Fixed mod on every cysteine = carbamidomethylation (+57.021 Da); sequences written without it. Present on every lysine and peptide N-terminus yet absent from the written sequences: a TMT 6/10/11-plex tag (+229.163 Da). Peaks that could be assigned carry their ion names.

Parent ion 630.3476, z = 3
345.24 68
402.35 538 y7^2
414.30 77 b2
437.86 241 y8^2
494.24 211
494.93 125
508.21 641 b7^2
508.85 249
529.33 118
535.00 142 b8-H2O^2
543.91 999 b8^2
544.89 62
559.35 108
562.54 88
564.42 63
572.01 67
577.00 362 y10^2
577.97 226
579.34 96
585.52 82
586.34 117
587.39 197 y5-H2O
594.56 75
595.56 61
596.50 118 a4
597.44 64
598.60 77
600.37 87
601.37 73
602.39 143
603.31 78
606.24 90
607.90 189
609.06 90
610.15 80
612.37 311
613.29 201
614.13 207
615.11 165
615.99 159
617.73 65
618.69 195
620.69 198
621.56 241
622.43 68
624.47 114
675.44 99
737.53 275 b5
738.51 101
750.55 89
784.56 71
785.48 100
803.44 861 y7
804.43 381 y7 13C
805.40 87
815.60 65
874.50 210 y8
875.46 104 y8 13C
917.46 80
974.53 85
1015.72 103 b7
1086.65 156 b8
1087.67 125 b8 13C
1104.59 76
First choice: ALPLLN(+0.98)YAPTTQNSR
Estimated probability: 0.40
Also possible: other (0.60)
Neutral mass: 1888.021 Da

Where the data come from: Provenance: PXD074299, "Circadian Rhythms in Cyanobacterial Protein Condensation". The sample analysed here came from Synechococcus elongatus PCC 7942 = FACHB-805. The study asks how the circadian clock controls glycogen metabolism in the cyanobacterium Synechococcus elongatus PCC 7942, focusing on rhythmic condensation of glycogen synthase GlgA. Cells collected at dawn and dusk were separated into insoluble pellet and soluble supernatant fractions, and their proteomes were compared by TMT-labelled quantitative proteomics. The protease used was trypsin. Acquisition: CID on Orbitrap Fusion Lumos. Expect fragment mass errors of up to 0.5 m/z.